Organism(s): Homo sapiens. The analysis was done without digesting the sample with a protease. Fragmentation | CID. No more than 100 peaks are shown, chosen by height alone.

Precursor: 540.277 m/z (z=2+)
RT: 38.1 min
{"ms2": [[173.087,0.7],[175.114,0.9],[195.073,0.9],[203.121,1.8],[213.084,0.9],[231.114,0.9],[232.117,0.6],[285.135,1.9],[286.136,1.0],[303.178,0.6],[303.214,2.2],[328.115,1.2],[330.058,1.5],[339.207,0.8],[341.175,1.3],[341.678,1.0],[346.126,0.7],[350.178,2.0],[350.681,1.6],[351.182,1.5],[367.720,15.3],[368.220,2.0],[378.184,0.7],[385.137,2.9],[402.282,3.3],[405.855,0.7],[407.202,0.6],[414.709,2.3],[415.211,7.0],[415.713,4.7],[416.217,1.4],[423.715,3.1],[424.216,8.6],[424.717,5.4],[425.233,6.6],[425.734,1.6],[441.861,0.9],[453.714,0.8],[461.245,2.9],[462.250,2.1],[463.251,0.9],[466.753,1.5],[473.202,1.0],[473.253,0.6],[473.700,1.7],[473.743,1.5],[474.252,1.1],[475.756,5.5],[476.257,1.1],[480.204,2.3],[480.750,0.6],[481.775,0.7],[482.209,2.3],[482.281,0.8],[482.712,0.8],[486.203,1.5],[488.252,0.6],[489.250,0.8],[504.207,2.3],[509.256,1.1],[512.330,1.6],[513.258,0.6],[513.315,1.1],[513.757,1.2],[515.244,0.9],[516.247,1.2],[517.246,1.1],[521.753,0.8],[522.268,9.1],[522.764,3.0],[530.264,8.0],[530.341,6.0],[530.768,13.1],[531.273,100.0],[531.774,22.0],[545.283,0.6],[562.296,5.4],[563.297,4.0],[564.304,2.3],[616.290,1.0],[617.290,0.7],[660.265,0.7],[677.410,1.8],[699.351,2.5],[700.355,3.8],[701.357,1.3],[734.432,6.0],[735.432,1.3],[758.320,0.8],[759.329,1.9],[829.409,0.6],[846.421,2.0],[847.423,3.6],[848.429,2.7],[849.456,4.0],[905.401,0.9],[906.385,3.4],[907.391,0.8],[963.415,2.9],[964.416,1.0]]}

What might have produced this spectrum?
1. ETDGFQVKR (99%)

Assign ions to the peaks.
{"531.273": "prec-H2O++", "531.774": "prec-H2O++ isotope", "367.720": "y6++", "425.233": "y7++", "530.341": "y4+", "734.432": "y6+", "475.756": "y8++", "849.456": "y7+", "402.282": "y3+", "385.137": "b4-H2O+", "303.214": "y2+", "368.220": "y6++ isotope", "759.329": "b7-H2O+", "677.410": "y5+", "425.734": "y7++ isotope", "512.330": "y4-H2O+", "466.753": "y8-H2O++", "735.432": "y6+ isotope", "328.115": "b3-H2O+", "513.315": "y4-NH3+", "476.257": "y8++ isotope", "213.084": "b2-H2O+", "339.207": "y5++", "660.265": "b6-H2O+", "346.126": "b3+"}

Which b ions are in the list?
b3.